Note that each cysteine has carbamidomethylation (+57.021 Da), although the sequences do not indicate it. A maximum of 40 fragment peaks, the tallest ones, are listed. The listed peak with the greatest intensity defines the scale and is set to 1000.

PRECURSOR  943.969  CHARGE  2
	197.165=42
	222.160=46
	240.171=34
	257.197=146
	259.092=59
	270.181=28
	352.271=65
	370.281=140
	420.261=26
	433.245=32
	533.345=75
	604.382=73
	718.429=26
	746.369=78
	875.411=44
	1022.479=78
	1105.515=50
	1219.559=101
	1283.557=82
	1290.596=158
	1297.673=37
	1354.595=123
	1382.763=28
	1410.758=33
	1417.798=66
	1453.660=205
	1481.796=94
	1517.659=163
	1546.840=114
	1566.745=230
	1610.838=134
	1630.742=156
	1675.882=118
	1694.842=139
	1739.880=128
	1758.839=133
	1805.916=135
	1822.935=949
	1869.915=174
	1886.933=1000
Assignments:
* 1886.933 = prec
* 1566.745 = y13-CH4SO
* 1453.660 = y12-CH4SO
* 1517.659 = y12
* 1290.596 = y11-CH4SO
* 1630.742 = y13
* 257.197 = b2
* 370.281 = b3
* 1694.842 = y14-CH4SO
* 1610.838 = b13
* 1758.839 = y14
* 1739.880 = b14
* 1354.595 = y11
* 1675.882 = b14-CH4SO
* 1546.840 = b13-CH4SO
* 1219.559 = y10-CH4SO
* 1481.796 = b12
* 1283.557 = y10
* 1022.479 = y8
* 746.369 = y6
* 533.345 = b4
* 604.382 = b5
* 1417.798 = b12-CH4SO
* 352.271 = b3-H2O
* 259.092 = y2-H2O
* 1105.515 = y9-CH4SO
* 875.411 = y7
* 1297.673 = b10
* 240.171 = b2-NH3
* 1410.758 = b11
* 1382.763 = a11
* 718.429 = b6
Proposed peptides:
1. KKLYANM[+15.9949]FERLAEEE: 99%
PTMs: oxidation on M7
Formula: C83H131N21O27S
Theoretical neutral mass: 1885.9244 Da
Matched intensity: 74%
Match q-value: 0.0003
Taxon: Homo sapiens
Measured neutral mass: 1885.923 Da
Residues the ladder does not order: none

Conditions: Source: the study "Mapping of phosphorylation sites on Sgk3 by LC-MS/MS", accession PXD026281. The origin of the sample is Homo sapiens. Affinity- and ion-exchange-purified Sgk3 was reduced, alkylated with iodoacetamide, digested with GluC in urea/ammonium bicarbonate, and desalted on C18 stagetips. Nano-LC on a C18 column with a 60 min gradient, then data-dependent HCD on a Q Exactive HF or HF-X. Peptides were produced with Glu-C as the protease. Charge deconvolution was applied to those fragments whose charge was readable.